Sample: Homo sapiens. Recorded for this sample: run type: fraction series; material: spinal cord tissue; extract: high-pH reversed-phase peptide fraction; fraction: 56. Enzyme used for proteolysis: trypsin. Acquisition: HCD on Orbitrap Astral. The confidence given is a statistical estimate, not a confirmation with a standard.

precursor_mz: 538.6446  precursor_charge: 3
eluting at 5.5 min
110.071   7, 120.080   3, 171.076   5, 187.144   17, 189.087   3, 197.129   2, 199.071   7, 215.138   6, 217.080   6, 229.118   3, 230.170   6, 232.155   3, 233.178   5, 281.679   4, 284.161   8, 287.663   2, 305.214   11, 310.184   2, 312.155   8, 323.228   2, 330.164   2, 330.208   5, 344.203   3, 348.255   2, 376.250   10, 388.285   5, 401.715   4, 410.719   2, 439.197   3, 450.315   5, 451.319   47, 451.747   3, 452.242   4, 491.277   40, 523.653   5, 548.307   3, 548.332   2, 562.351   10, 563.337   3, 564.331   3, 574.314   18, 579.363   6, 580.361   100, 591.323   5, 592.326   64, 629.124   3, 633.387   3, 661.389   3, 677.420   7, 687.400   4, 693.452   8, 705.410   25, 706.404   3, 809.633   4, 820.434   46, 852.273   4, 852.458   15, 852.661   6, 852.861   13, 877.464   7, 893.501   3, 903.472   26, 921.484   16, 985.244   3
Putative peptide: (+304.21)-ADTIDTIEK(+304.21), very strong
Mods: a TMTpro tag on the N-terminus and a TMTpro tag on K9
Calculated mass: 1612.9169 Da
Precursor mass error: -3.0 ppm
Source protein: Ubiquitin carboxyl-terminal hydrolase 15 (USP15, Q9Y4E8)
Position in protein: 155-163
Protein's organism: Homo sapiens
Observed mass: 1612.912 Da
Marked peaks:
  451.32 y1
  580.36 y2
  693.45 y3
  376.25 b1
  491.28 b2
  592.33 b3
  705.41 b4
  820.43 b5
  921.48 b6
  562.35 y2-H2O
  563.34 y2-NH3
  281.68 y2-H2O 2+
  574.31 b3-H2O
  687.40 b4-H2O
  903.47 b6-H2O
  348.26 a1
  564.33 a3
  187.14 TI-CO internal
  189.09 DT-CO internal
  197.13 TI-H2O internal
  199.07 DT-H2O internal
  215.14 TI internal
  217.08 DT internal
  229.12 ID internal
  312.16 DTI-H2O internal
  330.16 DTI internal
  305.21 whole tag